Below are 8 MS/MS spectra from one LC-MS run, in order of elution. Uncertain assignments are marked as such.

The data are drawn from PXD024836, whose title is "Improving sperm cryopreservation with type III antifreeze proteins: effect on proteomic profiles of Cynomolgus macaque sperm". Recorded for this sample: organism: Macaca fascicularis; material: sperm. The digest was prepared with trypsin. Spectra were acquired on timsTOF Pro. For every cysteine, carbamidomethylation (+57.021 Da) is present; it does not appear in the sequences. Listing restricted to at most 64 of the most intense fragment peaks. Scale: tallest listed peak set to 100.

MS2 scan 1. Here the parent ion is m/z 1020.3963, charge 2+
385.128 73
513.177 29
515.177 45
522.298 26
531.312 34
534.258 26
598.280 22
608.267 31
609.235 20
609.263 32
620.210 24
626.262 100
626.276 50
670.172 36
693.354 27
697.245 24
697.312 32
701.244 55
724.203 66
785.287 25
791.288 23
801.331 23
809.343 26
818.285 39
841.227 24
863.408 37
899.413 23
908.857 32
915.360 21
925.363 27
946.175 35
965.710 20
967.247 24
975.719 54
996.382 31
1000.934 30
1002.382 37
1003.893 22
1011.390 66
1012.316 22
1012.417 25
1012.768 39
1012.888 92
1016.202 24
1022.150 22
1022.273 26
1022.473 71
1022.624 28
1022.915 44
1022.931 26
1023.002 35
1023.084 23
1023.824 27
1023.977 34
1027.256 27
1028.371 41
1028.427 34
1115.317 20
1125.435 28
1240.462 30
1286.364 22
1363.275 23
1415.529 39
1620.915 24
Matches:
- SHCQLSSDNSN[+0.9840]SNCVSDK - likely
- SHCQLSSDNSNSN[+0.9840]CVSDK - long shot
Peaks accounted for (best match): y5 = 608.267; y7 = 809.343; y9 = 1011.390; y10 = 1125.435; y11 = 1240.462; b3 = 385.128; b5 = 626.276; b8 = 915.360; b5-17 = 609.235; b13-17 = 1415.529

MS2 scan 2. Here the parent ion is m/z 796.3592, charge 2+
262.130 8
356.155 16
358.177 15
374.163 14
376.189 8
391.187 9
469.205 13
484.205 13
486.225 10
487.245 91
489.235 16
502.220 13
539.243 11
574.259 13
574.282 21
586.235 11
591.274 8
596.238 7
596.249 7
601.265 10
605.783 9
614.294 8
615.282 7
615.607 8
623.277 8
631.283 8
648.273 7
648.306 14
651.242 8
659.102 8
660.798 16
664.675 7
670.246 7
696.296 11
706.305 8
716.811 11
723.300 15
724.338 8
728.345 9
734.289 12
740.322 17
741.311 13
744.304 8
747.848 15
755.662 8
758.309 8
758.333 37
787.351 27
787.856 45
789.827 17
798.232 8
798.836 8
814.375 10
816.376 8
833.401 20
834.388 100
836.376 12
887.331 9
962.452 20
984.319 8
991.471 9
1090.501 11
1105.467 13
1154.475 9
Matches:
- GSQTQQQPYSPQN[+0.9840]K - likely
- GSQTQQQPYSPQ[+0.9840]NK - long shot
Peaks accounted for (best match): y4 = 487.245; y5 = 574.282; y7 = 834.388; y8 = 962.452; y9 = 1090.501; y12^2 = 724.338; b4 = 374.163; b5 = 502.220; b7 = 758.333; b10 = 1105.467; y7-18 = 816.376; y10-17^2 = 601.265; b4-18 = 356.155; b5-18 = 484.205; b7-18 = 740.322; b7-17 = 741.311; precursor-18^2 = 787.351; precursor-17^2 = 787.856; int. QTQQ = 486.225

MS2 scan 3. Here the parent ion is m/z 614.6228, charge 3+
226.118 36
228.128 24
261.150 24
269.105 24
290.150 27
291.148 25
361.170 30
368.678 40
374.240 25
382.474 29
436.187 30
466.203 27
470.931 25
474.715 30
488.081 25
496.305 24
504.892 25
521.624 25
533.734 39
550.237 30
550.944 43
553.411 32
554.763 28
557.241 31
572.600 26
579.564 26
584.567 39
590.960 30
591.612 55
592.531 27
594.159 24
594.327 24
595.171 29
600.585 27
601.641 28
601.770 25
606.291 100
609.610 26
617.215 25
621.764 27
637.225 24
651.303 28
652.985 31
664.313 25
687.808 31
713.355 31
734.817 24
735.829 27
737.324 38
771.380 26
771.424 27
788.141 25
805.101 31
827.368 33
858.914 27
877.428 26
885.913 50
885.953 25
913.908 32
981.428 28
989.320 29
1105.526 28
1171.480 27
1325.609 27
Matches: unassigned

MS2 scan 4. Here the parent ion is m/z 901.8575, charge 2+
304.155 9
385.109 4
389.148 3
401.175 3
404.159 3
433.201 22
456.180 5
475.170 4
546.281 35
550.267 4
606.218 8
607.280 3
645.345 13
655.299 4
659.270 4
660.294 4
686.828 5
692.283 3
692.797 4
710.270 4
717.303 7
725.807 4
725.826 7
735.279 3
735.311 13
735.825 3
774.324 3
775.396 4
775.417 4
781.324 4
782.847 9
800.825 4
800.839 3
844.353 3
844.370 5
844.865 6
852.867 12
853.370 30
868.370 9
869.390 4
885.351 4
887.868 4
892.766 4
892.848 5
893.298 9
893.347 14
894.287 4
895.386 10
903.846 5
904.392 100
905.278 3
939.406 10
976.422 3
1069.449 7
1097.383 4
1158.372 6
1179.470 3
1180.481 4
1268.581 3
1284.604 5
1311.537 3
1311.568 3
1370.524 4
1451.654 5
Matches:
- SDMSANQS[+79.9663]QEVLEER - near certain
Residues the ladder does not order: S1-D2, S4-A5, S8-E10, E14-R15
Peaks accounted for: y2 = 304.155; y3 = 433.201; y4 = 546.281; y5 = 645.345; y8 = 1069.449; y10 = 1311.568; y12^2 = 735.311; y13^2 = 800.839; b6 = 606.218; b10 = 1158.372; b12 = 1370.524; y9-17 = 1180.481; y9-98^2 = 550.267; y10-98^2 = 607.280; y11-98 = 1284.604; precursor-98^2 = 852.867; precursor-18^2 = 892.848; precursor-17^2 = 893.347; int. SANQ = 401.175; int. MSAN = 404.159

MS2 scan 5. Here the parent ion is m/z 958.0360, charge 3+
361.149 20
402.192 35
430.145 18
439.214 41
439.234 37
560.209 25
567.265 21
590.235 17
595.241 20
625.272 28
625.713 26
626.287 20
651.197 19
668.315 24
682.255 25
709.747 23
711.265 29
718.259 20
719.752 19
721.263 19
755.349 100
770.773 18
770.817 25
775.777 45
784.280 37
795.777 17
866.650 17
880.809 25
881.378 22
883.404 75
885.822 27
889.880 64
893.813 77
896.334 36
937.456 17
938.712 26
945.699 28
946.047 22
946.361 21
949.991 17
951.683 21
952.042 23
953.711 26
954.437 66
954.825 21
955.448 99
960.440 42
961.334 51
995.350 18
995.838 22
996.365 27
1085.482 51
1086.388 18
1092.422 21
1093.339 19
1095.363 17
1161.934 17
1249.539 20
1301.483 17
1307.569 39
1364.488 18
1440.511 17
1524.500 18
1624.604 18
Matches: unassigned

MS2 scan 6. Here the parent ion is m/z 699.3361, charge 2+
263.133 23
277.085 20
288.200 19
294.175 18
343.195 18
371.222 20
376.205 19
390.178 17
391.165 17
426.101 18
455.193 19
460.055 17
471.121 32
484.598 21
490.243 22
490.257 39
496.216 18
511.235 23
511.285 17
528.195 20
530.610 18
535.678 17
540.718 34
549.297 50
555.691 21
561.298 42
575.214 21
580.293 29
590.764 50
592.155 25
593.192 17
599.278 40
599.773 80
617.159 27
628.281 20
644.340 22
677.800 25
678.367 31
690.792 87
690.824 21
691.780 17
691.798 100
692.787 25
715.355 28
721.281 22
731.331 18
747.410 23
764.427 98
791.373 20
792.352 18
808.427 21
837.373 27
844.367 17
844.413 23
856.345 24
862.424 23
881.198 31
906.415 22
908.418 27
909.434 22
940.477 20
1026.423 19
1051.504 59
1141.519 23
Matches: no peptide assigned

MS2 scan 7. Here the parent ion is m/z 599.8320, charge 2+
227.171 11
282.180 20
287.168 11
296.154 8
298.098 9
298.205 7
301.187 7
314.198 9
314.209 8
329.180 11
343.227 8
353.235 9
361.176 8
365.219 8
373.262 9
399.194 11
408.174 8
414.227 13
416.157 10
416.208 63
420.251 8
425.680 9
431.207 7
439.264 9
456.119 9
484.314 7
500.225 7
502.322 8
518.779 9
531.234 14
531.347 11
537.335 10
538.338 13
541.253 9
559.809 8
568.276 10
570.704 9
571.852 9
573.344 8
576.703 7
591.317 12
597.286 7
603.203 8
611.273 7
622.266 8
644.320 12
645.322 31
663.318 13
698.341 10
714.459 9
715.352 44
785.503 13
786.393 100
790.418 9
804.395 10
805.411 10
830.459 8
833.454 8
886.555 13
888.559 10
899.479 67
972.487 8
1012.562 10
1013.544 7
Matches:
- VSILAAIDEAS[-18.0106]K - likely
- VSILAAIDE[-18.0106]ASK - long shot
Peaks accounted for (best match): y3 = 287.168; y4 = 416.208; y5 = 531.234; y6 = 644.320; y7 = 715.352; y8 = 786.393; y9 = 899.479; y10 = 1012.562; b5 = 484.314; y4-17 = 399.194; y7-17 = 698.341; b3-18 = 282.180; b6-18 = 537.335; precursor-17^2 = 591.317; int. IL = 227.171

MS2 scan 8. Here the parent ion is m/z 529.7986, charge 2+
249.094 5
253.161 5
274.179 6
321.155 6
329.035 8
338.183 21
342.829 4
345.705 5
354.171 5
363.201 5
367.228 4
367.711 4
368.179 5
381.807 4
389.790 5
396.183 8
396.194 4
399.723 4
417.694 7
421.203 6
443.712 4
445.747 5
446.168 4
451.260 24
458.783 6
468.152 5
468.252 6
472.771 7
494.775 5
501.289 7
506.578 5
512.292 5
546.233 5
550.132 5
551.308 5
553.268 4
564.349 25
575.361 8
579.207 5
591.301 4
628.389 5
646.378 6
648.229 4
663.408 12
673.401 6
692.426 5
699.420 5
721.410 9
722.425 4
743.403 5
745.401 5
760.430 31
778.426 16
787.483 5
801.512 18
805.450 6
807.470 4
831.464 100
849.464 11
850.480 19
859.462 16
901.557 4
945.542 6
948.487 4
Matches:
- GGIAD[-18.0106]VLLYR - very likely
Residues the ladder does not order: Y9-R10
Peaks accounted for: y2 = 338.183; y3 = 451.260; y4 = 564.349; y5 = 663.408; y6 = 760.430; y7 = 831.464; y8^2 = 472.771; y9^2 = 501.289; b5 = 396.183; b8 = 721.410; y2-17 = 321.155; y5-17 = 646.378; y6-17 = 743.403